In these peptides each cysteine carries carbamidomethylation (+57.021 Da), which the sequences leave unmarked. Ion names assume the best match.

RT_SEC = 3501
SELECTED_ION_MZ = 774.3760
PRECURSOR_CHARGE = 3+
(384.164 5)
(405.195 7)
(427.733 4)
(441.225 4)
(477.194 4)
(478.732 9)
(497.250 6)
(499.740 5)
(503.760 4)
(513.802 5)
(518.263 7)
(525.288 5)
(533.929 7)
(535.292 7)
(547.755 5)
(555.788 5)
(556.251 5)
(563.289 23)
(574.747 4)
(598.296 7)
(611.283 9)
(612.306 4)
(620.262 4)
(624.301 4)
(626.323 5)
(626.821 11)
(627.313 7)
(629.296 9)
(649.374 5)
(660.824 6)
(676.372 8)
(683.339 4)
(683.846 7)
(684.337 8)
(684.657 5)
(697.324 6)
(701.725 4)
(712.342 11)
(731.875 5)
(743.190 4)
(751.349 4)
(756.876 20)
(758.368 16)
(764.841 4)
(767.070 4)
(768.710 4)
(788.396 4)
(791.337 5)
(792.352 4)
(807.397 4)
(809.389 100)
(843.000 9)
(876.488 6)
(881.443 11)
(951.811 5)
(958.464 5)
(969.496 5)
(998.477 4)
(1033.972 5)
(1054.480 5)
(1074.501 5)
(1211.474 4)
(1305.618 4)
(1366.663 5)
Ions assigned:
- 384.164: y3
- 405.195: y7++
- 477.194: internal TM[Oxidation]LD
- 478.732: y8++
- 497.250: y4
- 563.289: internal PTNLH
- 611.283: y5
- 626.323: b12++
- 676.372: b7
- 683.339: b13++
- 712.342: y6
- 756.876: b14++
- 764.841: y13-H2O++
- 768.710: precursor-NH3+++
- 792.352: y7-NH3
- 809.389: y7
- 876.488: b9
- 969.496: b18++
Putative peptide: AALPSHVVTM[Oxidation]LDNFPTNLHPM (0.90)
Modifications: oxidation on M10
Chemical formula: C103H161N27O30S2
Monoisotopic mass: 2320.1344 Da
Mass error: -12.2 ppm
Explained intensity: 47%
Cleavages seen: 9 of 20
Order not shown by the fragments: A1-V7, V8-T9, M10-D12, H19-M21

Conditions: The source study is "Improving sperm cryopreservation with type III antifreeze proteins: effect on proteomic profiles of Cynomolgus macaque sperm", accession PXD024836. Protein cleavage by trypsin. Measured on timsTOF Pro.